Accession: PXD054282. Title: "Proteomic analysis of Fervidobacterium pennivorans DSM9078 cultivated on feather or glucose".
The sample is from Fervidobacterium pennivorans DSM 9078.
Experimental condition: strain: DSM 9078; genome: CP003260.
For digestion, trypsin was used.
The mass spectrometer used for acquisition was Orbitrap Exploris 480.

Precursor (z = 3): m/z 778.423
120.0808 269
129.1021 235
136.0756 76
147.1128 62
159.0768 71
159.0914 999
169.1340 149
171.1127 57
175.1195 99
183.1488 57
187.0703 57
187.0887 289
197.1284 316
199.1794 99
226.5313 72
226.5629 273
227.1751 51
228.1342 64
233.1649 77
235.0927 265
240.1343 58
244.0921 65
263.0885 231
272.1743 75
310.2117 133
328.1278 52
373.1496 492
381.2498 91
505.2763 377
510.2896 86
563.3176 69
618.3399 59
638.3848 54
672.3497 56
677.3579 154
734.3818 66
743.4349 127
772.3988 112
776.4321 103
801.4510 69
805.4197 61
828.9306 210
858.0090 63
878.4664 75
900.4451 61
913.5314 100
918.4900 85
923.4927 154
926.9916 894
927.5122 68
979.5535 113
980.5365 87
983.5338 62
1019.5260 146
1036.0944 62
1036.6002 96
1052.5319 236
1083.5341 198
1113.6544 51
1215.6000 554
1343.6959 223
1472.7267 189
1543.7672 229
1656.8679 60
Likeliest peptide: MMINEGLLEKLDLSKIPNFK, probability 90%
PTMs: none; Matched intensity: 18%; Backbone bonds with an ion: 5 of 19; Taxon: Fervidobacterium pennivorans; Order not fixed by the main ion series: N4-E5, G6-I16, P17-F19
Matched peaks:
  120.0808 F immonium
  129.1021 y1-H2O
  147.1128 y1
  235.0927 a2
  263.0885 b2
  505.2763 y4
  858.0090 y15 2+
  913.5314 y16-H2O 2+
  979.5535 y17 2+
  1036.0944 y18 2+
  1036.6002 y18 2+ iso1